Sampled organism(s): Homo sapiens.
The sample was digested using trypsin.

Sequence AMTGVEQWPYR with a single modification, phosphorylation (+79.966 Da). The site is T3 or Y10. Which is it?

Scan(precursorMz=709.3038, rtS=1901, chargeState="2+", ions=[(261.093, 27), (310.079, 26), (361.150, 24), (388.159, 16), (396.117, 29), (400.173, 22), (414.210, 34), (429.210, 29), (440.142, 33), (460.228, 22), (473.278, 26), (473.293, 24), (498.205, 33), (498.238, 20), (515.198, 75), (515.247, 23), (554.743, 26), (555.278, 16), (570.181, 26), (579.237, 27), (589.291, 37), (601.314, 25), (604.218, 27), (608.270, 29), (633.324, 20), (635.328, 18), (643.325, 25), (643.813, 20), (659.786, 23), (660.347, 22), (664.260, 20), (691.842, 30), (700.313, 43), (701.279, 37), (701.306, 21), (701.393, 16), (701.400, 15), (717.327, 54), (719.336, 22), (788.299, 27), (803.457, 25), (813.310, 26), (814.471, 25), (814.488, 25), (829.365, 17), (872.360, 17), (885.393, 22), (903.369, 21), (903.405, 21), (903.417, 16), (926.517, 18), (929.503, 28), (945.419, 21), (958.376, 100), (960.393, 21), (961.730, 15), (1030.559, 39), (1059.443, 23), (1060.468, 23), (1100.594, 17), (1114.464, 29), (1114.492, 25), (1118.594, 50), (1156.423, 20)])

The site is Y10, and the peptide is written AMTGVEQWPY(ph)R. The observation of y3 at 515.198, b7 at 717.327 and y6 at 958.376 is consistent with Y10 and inconsistent with T3.

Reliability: almost certain
Fragment matches:
515.198 → y3
701.279 → y4
958.376 → y6
1114.464 → y8
608.270 → y9^2+
361.150 → b4
460.228 → b5
717.327 → b7
903.405 → b8
885.393 → b8-18